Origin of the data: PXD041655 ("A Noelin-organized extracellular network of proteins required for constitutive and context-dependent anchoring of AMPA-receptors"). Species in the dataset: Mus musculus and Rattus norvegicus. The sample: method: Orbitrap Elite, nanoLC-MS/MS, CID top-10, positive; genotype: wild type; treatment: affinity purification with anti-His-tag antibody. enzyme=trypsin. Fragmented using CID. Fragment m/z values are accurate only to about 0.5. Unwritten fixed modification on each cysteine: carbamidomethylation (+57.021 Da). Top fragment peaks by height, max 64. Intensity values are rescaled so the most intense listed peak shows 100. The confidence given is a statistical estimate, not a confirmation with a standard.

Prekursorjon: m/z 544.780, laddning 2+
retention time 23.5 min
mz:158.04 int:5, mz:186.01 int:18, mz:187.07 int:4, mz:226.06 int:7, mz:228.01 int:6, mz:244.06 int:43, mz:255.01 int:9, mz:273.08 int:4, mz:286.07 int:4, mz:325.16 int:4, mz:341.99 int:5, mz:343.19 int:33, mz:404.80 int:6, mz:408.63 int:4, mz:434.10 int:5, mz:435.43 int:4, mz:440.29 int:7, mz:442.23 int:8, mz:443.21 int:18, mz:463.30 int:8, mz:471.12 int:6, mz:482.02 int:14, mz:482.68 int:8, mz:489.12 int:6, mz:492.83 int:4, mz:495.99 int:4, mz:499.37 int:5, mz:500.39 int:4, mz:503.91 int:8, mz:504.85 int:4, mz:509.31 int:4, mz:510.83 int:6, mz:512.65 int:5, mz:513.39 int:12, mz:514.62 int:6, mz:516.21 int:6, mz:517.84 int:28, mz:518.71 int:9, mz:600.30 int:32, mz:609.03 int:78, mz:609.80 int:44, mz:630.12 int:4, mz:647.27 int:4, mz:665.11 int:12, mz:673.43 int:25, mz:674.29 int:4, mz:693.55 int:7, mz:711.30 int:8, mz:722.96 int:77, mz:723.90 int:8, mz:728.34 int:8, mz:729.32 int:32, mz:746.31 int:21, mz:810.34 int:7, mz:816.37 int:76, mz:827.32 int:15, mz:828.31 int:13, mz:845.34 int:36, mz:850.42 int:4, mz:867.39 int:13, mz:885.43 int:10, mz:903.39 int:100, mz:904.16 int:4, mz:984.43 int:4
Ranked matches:
- NASSESAVVPK	99%
Modified residues: none | Theoretical neutral mass: 1087.5510 Da | Matched intensity: 53% | Backbone bonds with an ion: 8 of 10 | Residues the ladder does not order: N1-A2, P10-K11
Labelled peaks:
y9: 903.39
y8: 816.37
y2: 244.06
b9: 845.34
y3: 343.19
y7: 729.32
y6: 600.30
b8: 746.31
b2: 186.01
y9-H2O²⁺: 443.21
b9-H2O: 827.32
y5: 513.39
y9-H2O: 885.43
b3-H2O: 255.01
b8-H2O: 728.34
y7-H2O: 711.30
y4: 442.23
y2-H2O: 226.06
b5: 489.12
b5-H2O: 471.12
a2: 158.04
b4-H2O: 341.99
b3: 273.08
b7-NH3: 630.12
b7: 647.27
y8²⁺: 408.63
y3-H2O: 325.16